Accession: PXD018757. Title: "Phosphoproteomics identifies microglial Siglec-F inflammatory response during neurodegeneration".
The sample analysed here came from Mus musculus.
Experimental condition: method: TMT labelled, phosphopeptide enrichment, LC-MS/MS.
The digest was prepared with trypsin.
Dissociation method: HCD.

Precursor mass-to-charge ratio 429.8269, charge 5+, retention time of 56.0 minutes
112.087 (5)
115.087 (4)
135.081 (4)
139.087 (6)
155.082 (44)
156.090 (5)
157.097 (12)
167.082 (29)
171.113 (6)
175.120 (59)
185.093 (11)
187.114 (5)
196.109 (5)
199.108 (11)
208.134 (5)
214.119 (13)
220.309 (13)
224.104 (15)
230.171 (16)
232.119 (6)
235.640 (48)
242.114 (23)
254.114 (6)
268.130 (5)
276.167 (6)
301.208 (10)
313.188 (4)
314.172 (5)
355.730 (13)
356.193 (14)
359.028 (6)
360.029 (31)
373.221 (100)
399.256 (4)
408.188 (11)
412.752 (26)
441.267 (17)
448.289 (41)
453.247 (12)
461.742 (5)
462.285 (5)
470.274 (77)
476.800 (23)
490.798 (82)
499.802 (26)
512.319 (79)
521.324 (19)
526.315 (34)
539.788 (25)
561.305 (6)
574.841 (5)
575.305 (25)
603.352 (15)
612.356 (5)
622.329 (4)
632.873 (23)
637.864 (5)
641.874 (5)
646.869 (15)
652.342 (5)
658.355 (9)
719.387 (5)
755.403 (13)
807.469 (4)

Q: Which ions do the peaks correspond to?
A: 112.087 is immonium R-NH3 | 155.082 is internal PG | 157.097 is internal GV | 167.082 is internal SP-H2O | 171.113 is internal TP-CO | 175.120 is y1 | 185.093 is internal SP | 187.114 is y3 2+ | 199.108 is internal TP | 214.119 is internal GGV | 224.104 is internal PGS-H2O | 230.171 is whole tag | 235.640 is y4 2+ | 242.114 is internal PGS | 276.167 is y2 | 301.208 is b1 | 355.730 is b5-H3PO4 2+ | 356.193 is y3-NH3 | 373.221 is y3 | 412.752 is b7-H3PO4 2+ | 441.267 is b3-H3PO4 | 453.247 is y4-NH3 | 461.742 is b7 2+ | 462.285 is b8-H3PO4 2+ | 470.274 is y4 | 490.798 is b9-H3PO4 2+ | 526.315 is b10-H3PO4 2+ | 539.788 is b9 2+ | 574.841 is b11-H3PO4 2+ | 575.305 is b10 2+ | 603.352 is b12-H3PO4 2+ | 646.869 is b13-H3PO4 2+ | 652.342 is b12 2+ | 658.355 is y6 | 755.403 is y7

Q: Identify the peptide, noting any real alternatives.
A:
#1 (+229.16)-AAS(+79.97)LRGGVGAPGSPSTPPTR, 99%